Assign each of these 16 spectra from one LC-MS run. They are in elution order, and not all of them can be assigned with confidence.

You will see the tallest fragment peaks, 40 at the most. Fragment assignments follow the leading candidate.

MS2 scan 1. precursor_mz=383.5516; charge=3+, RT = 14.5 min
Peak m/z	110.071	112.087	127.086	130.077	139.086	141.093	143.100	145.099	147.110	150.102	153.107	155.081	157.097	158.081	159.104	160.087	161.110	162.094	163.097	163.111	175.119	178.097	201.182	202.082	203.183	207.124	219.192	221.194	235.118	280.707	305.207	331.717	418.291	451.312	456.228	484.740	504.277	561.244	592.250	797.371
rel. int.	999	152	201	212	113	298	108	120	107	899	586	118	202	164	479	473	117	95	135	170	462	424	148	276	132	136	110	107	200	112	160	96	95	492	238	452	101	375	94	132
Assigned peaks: no ion series assigned
Hits: not identified
Measured neutral mass: 1147.633 Da

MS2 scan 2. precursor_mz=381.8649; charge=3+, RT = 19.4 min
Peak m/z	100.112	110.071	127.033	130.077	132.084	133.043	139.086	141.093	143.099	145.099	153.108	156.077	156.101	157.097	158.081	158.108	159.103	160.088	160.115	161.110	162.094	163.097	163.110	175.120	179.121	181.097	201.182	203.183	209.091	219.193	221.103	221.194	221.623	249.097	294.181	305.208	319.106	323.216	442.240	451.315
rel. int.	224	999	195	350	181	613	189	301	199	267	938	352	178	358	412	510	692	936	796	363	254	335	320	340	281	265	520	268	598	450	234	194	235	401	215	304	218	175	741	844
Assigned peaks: no ion series assigned
Hits: not identified
Measured neutral mass: 1142.573 Da

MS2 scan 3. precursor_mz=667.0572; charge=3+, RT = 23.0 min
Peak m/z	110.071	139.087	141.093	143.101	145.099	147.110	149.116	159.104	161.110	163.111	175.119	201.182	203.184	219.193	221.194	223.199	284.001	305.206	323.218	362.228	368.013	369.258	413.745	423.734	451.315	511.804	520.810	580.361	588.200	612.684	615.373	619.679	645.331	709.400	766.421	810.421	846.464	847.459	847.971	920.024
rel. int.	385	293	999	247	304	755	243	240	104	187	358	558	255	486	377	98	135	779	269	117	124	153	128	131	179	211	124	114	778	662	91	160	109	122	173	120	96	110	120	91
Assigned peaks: imm(H) 110.071, b(6)-H2O(2+) 511.804, y(1) 451.315, b(10)-NH3(2+) 766.421, y(4)(2+) 423.734, b(4)(2+) 413.745, b(6)(2+) 520.810, y(3) 709.400, y(2) 580.361, y(4) 846.464
Hits: {"(itraq8)-RVEHITLHEEK(itraq8)": "85%"}
Matched intensity: 15%
Protein match: DNA topoisomerase I (C7M84_013307, A0A3R7LZ58)
Measured neutral mass: 1998.150 Da
Order not shown by the fragments: R1-H4, I5-T6

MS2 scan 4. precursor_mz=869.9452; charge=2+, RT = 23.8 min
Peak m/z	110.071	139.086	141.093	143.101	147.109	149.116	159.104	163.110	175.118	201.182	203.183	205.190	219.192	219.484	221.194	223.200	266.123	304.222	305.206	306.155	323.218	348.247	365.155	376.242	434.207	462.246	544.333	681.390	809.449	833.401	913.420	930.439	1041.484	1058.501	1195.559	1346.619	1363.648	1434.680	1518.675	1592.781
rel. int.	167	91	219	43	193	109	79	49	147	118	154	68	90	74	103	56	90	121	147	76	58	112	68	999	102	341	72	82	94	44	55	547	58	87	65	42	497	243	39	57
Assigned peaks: b(1) 376.242, y(9) 930.439, y(13) 1363.648, y(3) 462.246, imm(H) 110.071, y(1) 175.118, b(5) 809.449, int. HQ 266.123, y(10) 1058.501, b(4) 681.390, int. PAH 306.155, b(3) 544.333, y(11) 1195.559, y(10)-NH3 1041.484, y(9)-NH3 913.420, y(8) 833.401, y(13)-NH3 1346.619
Hits: {"(itraq8)-APAHQPGAAGDWTR": "99%"}
Matched intensity: 59%
Measured neutral mass: 1737.876 Da
Order not shown by the fragments: P2-A3, G7-D11, W12-T13

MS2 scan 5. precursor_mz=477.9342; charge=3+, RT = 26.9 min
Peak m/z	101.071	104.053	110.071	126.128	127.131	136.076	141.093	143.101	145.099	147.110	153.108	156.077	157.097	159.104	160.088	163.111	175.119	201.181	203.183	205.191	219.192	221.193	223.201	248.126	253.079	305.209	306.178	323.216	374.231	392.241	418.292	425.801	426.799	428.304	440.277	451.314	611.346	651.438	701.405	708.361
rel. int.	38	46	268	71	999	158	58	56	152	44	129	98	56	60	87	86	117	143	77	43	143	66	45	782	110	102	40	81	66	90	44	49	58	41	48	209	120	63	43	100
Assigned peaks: y(1) 451.314, y(2) 611.346, tag ion 305.209, b(4) 708.361, b(1) 392.241, imm(M) 104.053, y(2)(2+) 306.178, imm(Q) 101.071
Hits: {"(itraq8)-SMQGIC(cam)K(itraq8)": "55%"}
Measured neutral mass: 1430.781 Da

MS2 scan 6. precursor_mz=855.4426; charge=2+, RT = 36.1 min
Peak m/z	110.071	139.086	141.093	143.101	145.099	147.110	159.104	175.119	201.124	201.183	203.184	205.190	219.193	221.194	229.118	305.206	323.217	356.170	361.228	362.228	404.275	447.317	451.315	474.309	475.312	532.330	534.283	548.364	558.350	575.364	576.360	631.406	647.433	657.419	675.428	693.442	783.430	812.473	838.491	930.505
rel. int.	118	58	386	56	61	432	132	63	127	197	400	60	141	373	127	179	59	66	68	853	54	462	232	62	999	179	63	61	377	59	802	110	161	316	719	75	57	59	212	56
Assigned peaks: y(1) 451.315, a(2) 201.124, b(2) 229.118, imm(H) 110.071, y(6)(2+) 534.283, y(4) 783.430, y(5) 930.505
Hits: {"DIITAEHFNSMK(itraq8)": "85%"}
Matched intensity: 9%
Measured neutral mass: 1708.871 Da
Order not shown by the fragments: D1-I2, I3-E6, N9-M11

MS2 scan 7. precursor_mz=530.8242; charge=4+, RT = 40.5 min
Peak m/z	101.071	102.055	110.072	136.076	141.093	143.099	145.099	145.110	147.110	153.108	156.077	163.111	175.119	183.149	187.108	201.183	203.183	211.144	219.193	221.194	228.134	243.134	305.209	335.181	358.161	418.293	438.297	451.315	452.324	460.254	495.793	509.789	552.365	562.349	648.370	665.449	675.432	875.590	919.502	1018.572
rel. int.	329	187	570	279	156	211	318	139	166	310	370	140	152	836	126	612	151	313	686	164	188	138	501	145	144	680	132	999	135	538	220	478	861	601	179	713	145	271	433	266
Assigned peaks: y(1) 451.315, y(2) 552.365, y(3) 665.449, b(2) 562.349, b(5)(2+) 460.254, b(6)(2+) 509.789, b(5) 919.502, imm(Q) 101.071, y(5) 875.590, b(6) 1018.572, imm(E) 102.055, b(3) 675.432, int. LED 358.161, y(5)(2+) 438.297
Hits: {"K(itraq8)ELEDVVQPIITK(itraq8)": "95%"}
Matched intensity: 44%
Measured neutral mass: 2119.268 Da
Order not shown by the fragments: K1-E2, E4-D5, V7-Q8, P9-I10

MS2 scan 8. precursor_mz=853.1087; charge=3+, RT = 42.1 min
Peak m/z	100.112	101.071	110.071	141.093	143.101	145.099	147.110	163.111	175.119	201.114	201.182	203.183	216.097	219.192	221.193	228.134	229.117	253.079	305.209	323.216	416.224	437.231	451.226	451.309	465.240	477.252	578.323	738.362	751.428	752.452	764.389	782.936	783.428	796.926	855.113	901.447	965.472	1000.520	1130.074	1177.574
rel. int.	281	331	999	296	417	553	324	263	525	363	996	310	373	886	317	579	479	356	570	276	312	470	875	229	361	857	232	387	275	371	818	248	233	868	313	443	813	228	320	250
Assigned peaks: imm(H) 110.071, b(5)(2+) 451.226, b(8)(2+) 796.926, b(4) 764.389, y(9) 965.472, y(2)-H2O 228.134, tag ion 305.209, y(2)-NH3 229.117, b(5) 901.447, b(1) 465.240, imm(Q) 101.071, b(2) 578.323, b(6) 1000.520
Hits: {"(itraq8)-C(cam)LGEHVC(cam)K(itraq8)PPSFFGSQV": "90%"}
Matched intensity: 41%
Measured neutral mass: 2556.304 Da
Order not shown by the fragments: G3-E4, C7-K8, P9-V17

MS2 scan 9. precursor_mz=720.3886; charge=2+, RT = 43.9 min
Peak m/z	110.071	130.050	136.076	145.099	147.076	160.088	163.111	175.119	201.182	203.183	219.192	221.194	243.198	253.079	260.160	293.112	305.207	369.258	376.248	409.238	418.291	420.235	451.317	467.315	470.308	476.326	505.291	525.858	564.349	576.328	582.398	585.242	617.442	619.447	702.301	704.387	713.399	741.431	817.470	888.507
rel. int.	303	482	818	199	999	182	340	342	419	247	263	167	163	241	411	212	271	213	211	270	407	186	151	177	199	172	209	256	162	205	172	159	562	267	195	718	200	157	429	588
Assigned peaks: y(1) 147.076, imm(Y) 136.076, b(4) 704.387, b(6) 888.507, y(1)-NH3 130.050, b(5) 817.470, y(2) 260.160, int. YE 293.112, b(1) 376.248, b(2) 505.291, b(3) 576.328
Hits: {"(itraq8)-AEAQLAYELQ": "99%"}
Matched intensity: 43%
Protein match: Flotillin-2 (C7M84_004155, A0A159YJS1)
Measured neutral mass: 1438.763 Da
Order not shown by the fragments: Y7-E8

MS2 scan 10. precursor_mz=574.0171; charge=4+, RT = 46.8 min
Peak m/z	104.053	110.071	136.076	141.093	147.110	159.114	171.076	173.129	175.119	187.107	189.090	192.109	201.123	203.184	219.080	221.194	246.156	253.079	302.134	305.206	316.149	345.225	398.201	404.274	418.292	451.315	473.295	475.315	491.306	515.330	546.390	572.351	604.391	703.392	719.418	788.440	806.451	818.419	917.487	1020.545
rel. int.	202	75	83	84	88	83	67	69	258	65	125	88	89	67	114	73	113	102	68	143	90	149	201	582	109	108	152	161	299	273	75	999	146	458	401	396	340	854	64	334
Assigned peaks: y(1) 175.119, imm(Y) 136.076, imm(H) 110.071
Hits: {"THAEYAANVGSFADDFHVWR": "50%"}
Measured neutral mass: 2292.039 Da

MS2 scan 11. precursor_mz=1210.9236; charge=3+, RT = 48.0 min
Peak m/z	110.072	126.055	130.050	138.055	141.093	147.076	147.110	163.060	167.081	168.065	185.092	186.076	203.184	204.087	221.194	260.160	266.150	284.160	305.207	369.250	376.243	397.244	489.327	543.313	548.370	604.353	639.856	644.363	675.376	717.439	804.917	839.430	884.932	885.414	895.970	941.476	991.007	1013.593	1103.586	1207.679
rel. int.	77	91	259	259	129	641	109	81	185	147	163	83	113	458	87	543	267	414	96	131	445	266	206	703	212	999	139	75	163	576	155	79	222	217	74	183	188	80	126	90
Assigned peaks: b(3) 604.353, y(5) 543.313, y(1) 147.076, b(4) 717.439, y(2) 260.160, int. PSV 284.160, int. PSV-H2O 266.150, int. PSVL 397.244, y(1)-NH3 130.050, b(15)(2+) 884.932, b(2) 489.327, b(17)(2+) 991.007, int. PS-H2O 167.081, b(16)(2+) 941.476, b(11)(2+) 675.376, int. PS 185.092, b(14)(2+) 804.917, b(10)(2+) 639.856, b(9) 1207.679, b(7) 1013.593, imm(H) 110.072, y(6) 644.363
Hits: {"(itraq8)-AIDIPAQGHAASGDC(cam)IVSGWGTTSEGGSTPSVLQ": "90%"}
Matched intensity: 69%
Measured neutral mass: 3629.749 Da
Order not shown by the fragments: A1-I2, P5-Q7, G8-H9, S12-D14, S18-S28, P30-V32

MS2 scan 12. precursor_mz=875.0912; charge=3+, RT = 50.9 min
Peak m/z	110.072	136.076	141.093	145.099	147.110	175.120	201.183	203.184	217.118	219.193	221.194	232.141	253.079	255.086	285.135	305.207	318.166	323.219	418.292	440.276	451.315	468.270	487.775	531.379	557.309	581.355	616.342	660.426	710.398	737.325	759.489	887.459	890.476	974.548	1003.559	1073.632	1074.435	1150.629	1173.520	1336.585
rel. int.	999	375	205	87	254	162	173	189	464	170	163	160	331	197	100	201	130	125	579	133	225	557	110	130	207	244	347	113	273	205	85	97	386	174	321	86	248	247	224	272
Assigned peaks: imm(H) 110.072, y(8) 890.476, imm(Y) 136.076, y(9) 1003.559, b(9) 1336.585, y(10) 1150.629, b(8) 1173.520, y(5) 557.309, b(10)(2+) 737.325, y(1) 175.120, y(2) 232.141
Hits: {"(itraq8)-Q(-nh3)PSEDDDVYHFIGYIPVEGR": "35%"}
Measured neutral mass: 2622.252 Da

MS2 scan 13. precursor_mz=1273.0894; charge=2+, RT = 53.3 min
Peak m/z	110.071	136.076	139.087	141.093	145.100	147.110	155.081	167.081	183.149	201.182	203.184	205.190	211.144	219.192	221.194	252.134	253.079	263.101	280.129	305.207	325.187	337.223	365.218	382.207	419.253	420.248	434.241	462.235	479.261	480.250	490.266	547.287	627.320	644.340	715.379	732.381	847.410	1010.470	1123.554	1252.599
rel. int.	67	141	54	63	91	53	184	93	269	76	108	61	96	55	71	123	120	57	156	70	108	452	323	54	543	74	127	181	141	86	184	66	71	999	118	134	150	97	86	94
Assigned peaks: y(6) 644.340, b(1) 419.253, int. PGPI 365.218, int. PI-CO 183.149, int. PG 155.081, y(4) 490.266, y(2) 280.129, b(5) 847.410, imm(Y) 136.076, int. PGPIN 479.261, b(4) 732.381, int. PGP 252.134, y(7) 715.379, int. PIN 325.187, b(6) 1010.470, int. PI 211.144, b(8) 1252.599, b(7) 1123.554, y(6)-NH3 627.320, y(5) 547.287, y(2)-NH3 263.101, int. GPIN 382.207
Hits: {"(itraq8)-NPTDDYLEGM(ox)MNEAPGPINF": "50%", "(itraq8)-NPTDDYLEGMM(ox)NEAPGPINF": "50%"}
These differ only in where the modification sits.
Protein match: Putative myosin regulatory light chain 2 smooth muscle (C7M84_016912, A0A423SLL0)
Measured neutral mass: 2544.164 Da

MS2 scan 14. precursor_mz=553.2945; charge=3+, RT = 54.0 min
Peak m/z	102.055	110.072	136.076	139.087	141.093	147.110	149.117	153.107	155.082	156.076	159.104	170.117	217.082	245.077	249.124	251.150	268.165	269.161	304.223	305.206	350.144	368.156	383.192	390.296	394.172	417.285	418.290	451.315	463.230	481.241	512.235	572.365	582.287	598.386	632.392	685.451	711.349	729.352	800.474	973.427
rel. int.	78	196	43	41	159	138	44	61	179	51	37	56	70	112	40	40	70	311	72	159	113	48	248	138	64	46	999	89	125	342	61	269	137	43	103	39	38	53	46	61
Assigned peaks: b(1) 418.290, y(4) 481.241, y(2) 269.161, b(3) 572.365, int. PGLD 383.192, imm(H) 110.072, int. PG 155.082, a(1) 390.296, y(5) 582.287, y(4)-H2O 463.230, int. PDH 350.144, int. DE 245.077, imm(E) 102.055, int. DE-CO 217.082, int. PGL 268.165, int. PGLDE 512.235, y(8) 973.427, y(6) 729.352, b(5) 800.474, int. FT 249.124, y(2)-H2O 251.150, b(4) 685.451, y(6)-H2O 711.349
Hits: {"(itraq8)-LPGLDEFTPDHL": "99%"}
Matched intensity: 75%
Protein match: Putative neprilysin-11-like (C7M84_011761, A0A3R7SPS7)
Measured neutral mass: 1656.862 Da
Order not shown by the fragments: P2-G3, P9-D10, H11-L12

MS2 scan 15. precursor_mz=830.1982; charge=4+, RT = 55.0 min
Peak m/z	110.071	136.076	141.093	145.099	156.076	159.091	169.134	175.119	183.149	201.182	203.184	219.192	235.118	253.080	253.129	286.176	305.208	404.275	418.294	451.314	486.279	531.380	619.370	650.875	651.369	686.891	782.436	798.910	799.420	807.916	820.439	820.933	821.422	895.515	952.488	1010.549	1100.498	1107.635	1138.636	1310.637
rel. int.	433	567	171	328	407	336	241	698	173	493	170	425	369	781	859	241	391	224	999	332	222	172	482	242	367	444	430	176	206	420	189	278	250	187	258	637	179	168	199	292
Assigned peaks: b(1) 418.294, y(2) 253.129, b(6) 1010.549, imm(Y) 136.076, b(3) 619.370, imm(H) 110.071, b(4) 782.436, y(1) 156.076, y(2)-H2O 235.118, imm(W) 159.091, y(9) 952.488, b(5) 895.515
Hits: {"(itraq8)-LSNYLDPVGELQWNK(itraq8)PIVDGFAPH": "90%"}
Matched intensity: 41%
Measured neutral mass: 3316.764 Da
Order not shown by the fragments: S2-N3, P7-K15, P16-A22

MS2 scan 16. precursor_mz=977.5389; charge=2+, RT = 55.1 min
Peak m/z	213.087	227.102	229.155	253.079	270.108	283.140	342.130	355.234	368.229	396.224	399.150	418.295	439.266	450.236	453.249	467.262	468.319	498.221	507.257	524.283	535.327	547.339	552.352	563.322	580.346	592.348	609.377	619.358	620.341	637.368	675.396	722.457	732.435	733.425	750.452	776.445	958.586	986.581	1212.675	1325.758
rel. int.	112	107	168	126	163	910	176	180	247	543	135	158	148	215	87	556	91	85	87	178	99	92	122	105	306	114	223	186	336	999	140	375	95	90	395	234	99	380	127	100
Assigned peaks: b(6) 986.581, b(4) 776.445, b(1) 418.295, b(3) 675.396, b(8) 1212.675, b(9) 1325.758, a(6) 958.586, b(2) 547.339
Hits: {"(itraq8)-LEQTPIPEIGPDEVL": "85%"}
Matched intensity: 15%
Measured neutral mass: 1953.063 Da
Order not shown by the fragments: P5-I6, P7-E8, G10-L15

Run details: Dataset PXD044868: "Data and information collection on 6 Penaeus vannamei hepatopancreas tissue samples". Organism of origin: Penaeus vannamei. Recorded for this sample: material: hepatopancreas; treatment: white spot syndrome virus infection; time: 12 h post infection. Enzyme used for proteolysis: trypsin. The instrument in this experiment was Q Exactive HF.